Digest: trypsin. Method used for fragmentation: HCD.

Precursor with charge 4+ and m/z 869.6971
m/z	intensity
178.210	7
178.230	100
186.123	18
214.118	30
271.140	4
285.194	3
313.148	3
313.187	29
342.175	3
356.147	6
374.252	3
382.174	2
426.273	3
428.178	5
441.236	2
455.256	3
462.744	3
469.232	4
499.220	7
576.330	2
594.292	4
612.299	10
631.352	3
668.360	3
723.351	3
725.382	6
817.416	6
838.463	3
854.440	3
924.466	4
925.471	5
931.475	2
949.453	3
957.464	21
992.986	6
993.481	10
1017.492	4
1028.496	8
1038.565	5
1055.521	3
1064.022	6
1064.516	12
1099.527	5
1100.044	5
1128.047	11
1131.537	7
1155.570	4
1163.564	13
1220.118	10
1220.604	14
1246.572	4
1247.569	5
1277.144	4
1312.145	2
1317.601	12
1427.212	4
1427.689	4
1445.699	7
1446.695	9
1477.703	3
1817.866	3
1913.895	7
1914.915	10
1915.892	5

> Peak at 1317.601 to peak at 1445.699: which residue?
The difference is 128.098, which corresponds to lysine (K), residue mass 128.095.

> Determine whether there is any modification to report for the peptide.
No.

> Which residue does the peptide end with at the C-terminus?
Lysine (K)

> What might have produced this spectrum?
{"NVVLPTGGDAIIAGAAAAPEEIKADAENGEAGEARK": "99%"}

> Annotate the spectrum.
a2 at 186.123 | b2 at 214.118 | int AGAA at 271.140 | a3 at 285.194 | int PTGG at 313.148 | b3 at 313.187 | int PEE at 356.147 | y3 at 374.252 | b4 at 426.273 | int PTGGD at 428.178 | int PEEI at 469.232 | y6 at 631.352 | int PEEIKA at 668.360 | y14^2 at 723.351 | y8 at 817.416 | b10 at 924.466 | b10 M+1 at 925.471 | y18^2 at 957.464 | y19^2 at 992.986 | y19^2 M+1 at 993.481 | y32^3 at 1017.492 | y20^2 at 1028.496 | y21-NH3^2 at 1055.521 | y21^2 at 1064.022 | y21^2 M+1 at 1064.516 | y22^2 at 1099.527 | y23^2 at 1128.047 | y11 at 1131.537 | y24^2 at 1163.564 | y25^2 at 1220.118 | y12 at 1246.572 | y12 M+1 at 1247.569 | y13 at 1317.601 | y14-H2O at 1427.689 | y14 at 1445.699 | y14 M+1 at 1446.695 | y18 at 1913.895

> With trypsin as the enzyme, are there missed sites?
Yes, 2; the enzyme did not cut after K23 and R35.

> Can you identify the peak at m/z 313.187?
m/z 313.187, ion b3, the first 3 residues (NVV), charge 1+.